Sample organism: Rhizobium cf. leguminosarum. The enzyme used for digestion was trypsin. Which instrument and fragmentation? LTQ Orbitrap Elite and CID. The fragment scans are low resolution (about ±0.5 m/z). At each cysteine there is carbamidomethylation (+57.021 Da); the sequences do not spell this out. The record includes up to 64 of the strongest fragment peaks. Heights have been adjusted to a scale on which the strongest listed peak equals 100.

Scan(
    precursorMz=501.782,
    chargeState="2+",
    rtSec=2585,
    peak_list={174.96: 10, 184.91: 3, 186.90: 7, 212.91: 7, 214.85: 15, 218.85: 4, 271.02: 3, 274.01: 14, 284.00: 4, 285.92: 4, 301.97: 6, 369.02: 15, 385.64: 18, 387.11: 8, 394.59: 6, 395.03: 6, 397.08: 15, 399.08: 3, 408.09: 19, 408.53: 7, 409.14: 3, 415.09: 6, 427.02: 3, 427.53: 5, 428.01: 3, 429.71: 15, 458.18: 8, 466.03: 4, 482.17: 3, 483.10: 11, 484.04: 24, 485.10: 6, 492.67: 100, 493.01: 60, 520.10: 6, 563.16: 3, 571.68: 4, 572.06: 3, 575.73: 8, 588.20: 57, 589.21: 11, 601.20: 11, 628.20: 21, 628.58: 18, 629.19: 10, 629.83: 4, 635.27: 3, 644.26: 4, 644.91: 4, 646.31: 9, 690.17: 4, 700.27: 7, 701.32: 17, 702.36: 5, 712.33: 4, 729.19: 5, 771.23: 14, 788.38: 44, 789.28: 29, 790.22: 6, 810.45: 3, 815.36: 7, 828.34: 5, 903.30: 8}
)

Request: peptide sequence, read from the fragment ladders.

Precursor m/z = 501.782, charge = 2+, neutral mass = 1001.549 Da.

Reading the y ions from the C-terminus, with water plus a proton (19.018) as the start:
y1 174.96: +155.94 = R
y3 387.11: +212.15 = a gap that could be D + P, or L/I + V
y5 588.20: +201.09 = a gap that could be N + S
y6 701.32: +113.12 = L/I
y7 788.38: +87.06 = S
y8 903.30: +114.92 = D
From the last y ion to the whole peptide (MH+): 99.26 = V

The b-ion series, read from the N-terminus, with a start of 1.007 (one proton):
b2 214.85: +213.84 = a gap that could be D + V, or L/I + T
b3 301.97: +87.12 = S
b4 415.09: +113.12 = L/I
b? 729.19: +314.10 = a gap that could be K/Q + W
b? 828.34: +99.15 = V
Final b -> MH+ less water: 156.21 = R

Given the precursor mass, the b ion at 729.19 and the y ion at 387.11 break bonds that are 112.74 apart: L/I

These steps get as far as VDSL[gap 201.09]LVR, leaving the gaps open. Leu and Ile weigh the same, so both are written L.

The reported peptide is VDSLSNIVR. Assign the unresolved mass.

Gap 201.09 -> SN (201.075)
Peptide mass: 1001.551 Da (calculated).

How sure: confident
Peak assignments: 174.96 y1; 186.90 a2; 214.85 b2; 274.01 y2 or a3; 284.00 b3-H2O; 301.97 b3; 385.64 y7-H2O++; 387.11 y3; 394.59 y7++; 397.08 b4-H2O; 415.09 b4; 484.04 b5-H2O; 485.10 b5-H2O 13C; 492.67 parent-H2O++; 588.20 y5; 589.21 y5 13C; 701.32 y6; 702.36 y6 13C; 729.19 b7; 771.23 y7-NH3; 788.38 y7; 789.28 y7 13C; 828.34 b8; 903.30 y8